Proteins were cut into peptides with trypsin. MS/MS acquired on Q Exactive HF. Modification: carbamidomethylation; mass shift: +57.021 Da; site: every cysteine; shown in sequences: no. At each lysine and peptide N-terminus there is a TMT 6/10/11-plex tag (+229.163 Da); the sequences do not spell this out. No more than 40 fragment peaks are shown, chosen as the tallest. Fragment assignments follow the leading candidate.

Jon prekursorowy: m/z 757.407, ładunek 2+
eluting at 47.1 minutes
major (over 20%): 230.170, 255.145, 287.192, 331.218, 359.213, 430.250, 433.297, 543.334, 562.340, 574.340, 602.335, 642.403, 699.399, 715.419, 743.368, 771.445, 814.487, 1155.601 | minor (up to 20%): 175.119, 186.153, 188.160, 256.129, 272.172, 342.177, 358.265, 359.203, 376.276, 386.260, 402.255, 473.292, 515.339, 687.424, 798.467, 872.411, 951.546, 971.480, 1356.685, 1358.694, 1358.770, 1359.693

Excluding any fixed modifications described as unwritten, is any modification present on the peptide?
The answer is no.

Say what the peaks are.
y1 +R = 175.119; y2 +P = 272.172; y3 +S = 359.203; y7 = 743.368; y8 +E = 872.411; y9 +V = 971.480; b1 +E = 359.213; b2 +A = 430.250; b3 +L = 543.334; b4 +V = 642.403; b5 +E = 771.445; b9 = 1155.601; y2-NH3 = 255.145; y3-NH3 = 342.177; a1 = 331.218; a2 = 402.255; a3 = 515.339; int. PAS = 256.129; whole tag = 230.170

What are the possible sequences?
1. EALVEPASESPR, probability 99%

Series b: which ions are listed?
b1, b2, b3, b4, b5 and b9.